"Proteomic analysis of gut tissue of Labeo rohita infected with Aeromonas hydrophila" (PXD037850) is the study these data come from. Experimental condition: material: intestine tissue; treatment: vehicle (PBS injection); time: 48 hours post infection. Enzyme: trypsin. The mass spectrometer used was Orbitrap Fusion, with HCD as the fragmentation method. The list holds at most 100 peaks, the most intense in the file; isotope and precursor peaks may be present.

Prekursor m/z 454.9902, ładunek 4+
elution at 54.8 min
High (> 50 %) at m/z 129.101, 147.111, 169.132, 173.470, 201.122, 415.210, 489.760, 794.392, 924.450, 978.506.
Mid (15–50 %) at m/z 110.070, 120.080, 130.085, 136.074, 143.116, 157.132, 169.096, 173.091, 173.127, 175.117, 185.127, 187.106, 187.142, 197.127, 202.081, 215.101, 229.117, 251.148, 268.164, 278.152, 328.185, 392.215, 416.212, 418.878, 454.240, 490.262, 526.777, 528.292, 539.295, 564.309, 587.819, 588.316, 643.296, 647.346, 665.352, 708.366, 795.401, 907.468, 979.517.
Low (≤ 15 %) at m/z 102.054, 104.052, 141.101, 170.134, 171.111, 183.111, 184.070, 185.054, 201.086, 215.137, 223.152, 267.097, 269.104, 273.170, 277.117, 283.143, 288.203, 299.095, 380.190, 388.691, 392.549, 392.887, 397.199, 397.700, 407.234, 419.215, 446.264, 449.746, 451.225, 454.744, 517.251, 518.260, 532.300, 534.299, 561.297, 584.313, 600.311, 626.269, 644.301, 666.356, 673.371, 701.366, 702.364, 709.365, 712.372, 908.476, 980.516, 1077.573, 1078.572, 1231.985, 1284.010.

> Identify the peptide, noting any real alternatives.
* VDLSNNPVAIEHIHMK (confidence 0.99)

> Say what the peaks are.
102.054 is immonium E, 104.052 is immonium M, 110.070 is immonium H, 129.101 is y1-H2O, 130.085 is y1-NH3, 147.111 is y1, 187.106 is a2, 215.101 is b2, 268.164 is PVA internal, 278.152 is y2, 328.185 is b3, 380.190 is IEH internal, 388.691 is y6-H2O++, 392.215 is y10+++, 392.549 is y10+++ isotope, 397.199 is b4-H2O, 397.700 is y6++, 415.210 is y3, 416.212 is y3 isotope, 451.225 is AIEH internal, 489.760 is y8++, 490.262 is y8++ isotope, 517.251 is EHIH internal, 528.292 is y4, 539.295 is y9++, 587.819 is y10++, 588.316 is y10++ isotope, 626.269 is b6-NH3, 643.296 is b6, 644.301 is b6 isotope, 647.346 is PVAIEH internal, 665.352 is y5, 666.356 is y5 isotope, 794.392 is y6, 795.401 is y6 isotope, 907.468 is y7, 908.476 is y7 isotope, 978.506 is y8, 979.517 is y8 isotope, 980.516 is y8 2nd isotope, 1077.573 is y9, 1078.572 is y9 isotope

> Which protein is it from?
Endoplasmic reticulum transmembrane protein (H4Q32_007620, A0ABQ8MGB6), residues 79 to 94.